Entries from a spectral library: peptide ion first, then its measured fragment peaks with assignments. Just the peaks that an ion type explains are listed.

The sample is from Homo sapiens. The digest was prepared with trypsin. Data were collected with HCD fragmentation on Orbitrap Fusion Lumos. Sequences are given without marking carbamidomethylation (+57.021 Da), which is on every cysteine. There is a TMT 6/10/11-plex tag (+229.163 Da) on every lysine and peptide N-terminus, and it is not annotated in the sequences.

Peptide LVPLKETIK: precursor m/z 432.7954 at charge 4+
183.149=6 = internal PL-CO|211.145=1 = internal PL|230.170=73 = tag ion|315.260=11 = a1|343.255=46 = b1|
359.249=2 = y1-NH3|376.276=89 = y1|414.328=6 = a2|442.323=100 = b2|459.312=2 = internal KE-CO|
469.299=3 = internal KE-H2O|471.349=4 = y2-H2O|487.309=6 = internal KE|489.360=45 = y2|505.363=35 = b5^2|
529.852=7 = y5-H2O^2|538.858=18 = y5^2|568.402=4 = internal PLK|569.884=16 = b6^2|586.395=2 = y6-H2O^2|
588.359=1 = internal KET|590.408=11 = y3|595.400=2 = y6^2|600.392=3 = internal LKE|611.400=5 = b7-H2O^2|
620.407=3 = b7^2|634.922=2 = y7-H2O^2|652.464=1 = b4|697.442=2 = internal PLKE|701.440=5 = y4-H2O|
719.449=6 = y4
Reliability: near certain

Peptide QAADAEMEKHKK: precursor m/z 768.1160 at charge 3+
230.169=100 = tag ion|330.234=11 = a1|358.227=27 = b1|376.275=30 = y1|429.266=17 = b2|
500.303=16 = b3|615.328=41 = b4|716.875=18 = b9^2|733.528=13 = y2|815.406=12 = b6|
844.505=54 = y8^2|870.578=31 = y3|973.054=40 = y11^2|1075.485=14 = b8
Reliability: near certain

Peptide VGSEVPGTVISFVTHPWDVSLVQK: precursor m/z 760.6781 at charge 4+
110.071=16 = Imm-H|120.080=19 = Imm-F|155.081=8 = internal PG|173.128=6 = internal TV-CO|201.123=4 = internal TV|
228.134=7 = internal VQ|230.170=17 = tag ion|238.118=19 = internal PGT-H2O|244.158=8 = y2-NH3^2|256.129=11 = internal PGT|
302.206=3 = y3^2|329.237=4 = b1|355.198=6 = internal VPGT|376.276=48 = y1|399.163=10 = internal PWD|
473.294=4 = b3|486.322=6 = y2-H2O|487.309=16 = y2-NH3|504.335=84 = y2|574.340=8 = a4|
602.336=62 = b4|603.402=32 = y3|650.864=5 = y9^2|673.408=13 = a5|701.403=100 = b5|
710.897=4 = y10-NH3^2|716.482=9 = y4|719.397=4 = y10^2|803.517=11 = y5|855.472=6 = b7|
861.486=6 = b15-H2O^2|893.000=4 = y13^2|902.582=4 = y6|936.508=11 = y14^2|938.514=19 = b8-H2O|
956.524=14 = b8|993.057=8 = y15^2|1017.603=5 = y7|1055.591=14 = b9|1069.551=20 = b18^2|
1119.086=7 = b19^2|1153.602=26 = b20-H2O^2|1162.603=12 = b20^2|1168.674=4 = b10|1210.151=6 = b21-H2O^2|
1300.743=29 = y9
Reliability: near certain